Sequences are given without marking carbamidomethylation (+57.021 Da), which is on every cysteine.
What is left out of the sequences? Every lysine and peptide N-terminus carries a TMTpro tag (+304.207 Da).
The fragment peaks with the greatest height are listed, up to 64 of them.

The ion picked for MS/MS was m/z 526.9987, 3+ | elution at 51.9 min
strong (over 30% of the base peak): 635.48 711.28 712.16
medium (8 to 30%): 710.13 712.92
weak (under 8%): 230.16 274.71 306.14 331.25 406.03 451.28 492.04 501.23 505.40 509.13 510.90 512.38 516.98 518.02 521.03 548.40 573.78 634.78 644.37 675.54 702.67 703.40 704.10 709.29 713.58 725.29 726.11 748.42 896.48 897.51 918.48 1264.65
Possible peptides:
  TVRPSVSPK - confident, 98%
Precursor error: -0.5 ppm | Intensity explained: 42% | Cleavages seen: 5 of 8 | Source protein: Fidgetin-like protein 1 (FIGNL1, Q6PIW4) | Position in protein: 650-658 | Taxon: Homo sapiens | Measured neutral mass: 1577.974 Da | Order not fixed by the main ion series: T1-V2, P4-V6
Fragment matches: y3 = 635.48; precursor-H2O(3+) = 521.03; y2 = 548.40; b3(2+) = 331.25; y1 = 451.28; b2 = 505.40

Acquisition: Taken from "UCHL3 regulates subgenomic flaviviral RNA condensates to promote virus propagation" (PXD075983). The sample comes from Homo sapiens. Experimental condition: strain: HEK293; material: streptavidin pulldown of cell lysate; extract: biotinylated proteins (BASU proximity labelling, streptavidin enrichment); mixed conditions: ZIKV sfRNA-BoxB or control RNA motif, Zika virus or mock infection. The peptides come from proteins digested with trypsin. The spectra come from Q Exactive HF, and fragmentation was by CID. Fragment tolerance: 0.5 m/z.